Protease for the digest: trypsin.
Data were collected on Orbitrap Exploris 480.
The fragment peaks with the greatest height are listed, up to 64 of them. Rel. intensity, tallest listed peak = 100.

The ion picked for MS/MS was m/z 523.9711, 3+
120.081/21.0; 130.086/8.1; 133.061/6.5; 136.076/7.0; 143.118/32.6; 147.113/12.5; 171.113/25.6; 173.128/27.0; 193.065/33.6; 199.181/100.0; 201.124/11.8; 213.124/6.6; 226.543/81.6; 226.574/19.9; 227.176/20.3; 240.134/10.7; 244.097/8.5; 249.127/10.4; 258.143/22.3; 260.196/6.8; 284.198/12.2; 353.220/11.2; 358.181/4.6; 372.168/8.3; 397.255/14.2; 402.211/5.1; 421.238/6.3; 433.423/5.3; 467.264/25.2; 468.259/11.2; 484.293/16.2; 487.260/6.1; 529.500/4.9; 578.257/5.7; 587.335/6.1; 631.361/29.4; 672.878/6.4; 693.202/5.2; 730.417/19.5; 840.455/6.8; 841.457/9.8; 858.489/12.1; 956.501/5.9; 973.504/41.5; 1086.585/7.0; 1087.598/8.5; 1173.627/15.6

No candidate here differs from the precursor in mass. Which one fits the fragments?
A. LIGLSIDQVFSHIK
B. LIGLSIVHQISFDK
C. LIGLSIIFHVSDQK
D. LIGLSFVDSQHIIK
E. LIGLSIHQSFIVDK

Answer: A

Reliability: 0.99
Labelled peaks:
- 147.11: y1
- 260.20: y2
- 397.26: y3
- 484.29: y4
- 631.36: y5
- 730.42: y6
- 858.49: y7
- 973.50: y8
- 487.26: y8^2
- 1086.59: y9
- 1173.63: y10
- 227.18: b2
- 284.20: b3
- 130.09: y1-NH3
- 467.26: y4-NH3
- 841.46: y7-NH3
- 421.24: y7-NH3^2
- 199.18: a2
- 143.12: internal IG-CO
- 171.11: internal IG
- 173.13: internal LS-CO
- 201.12: internal LS
- 240.13: internal GLS-H2O
- 258.14: internal GLS
- 372.17: internal FSH
- 120.08: imm(F)
- 1087.60: y9+i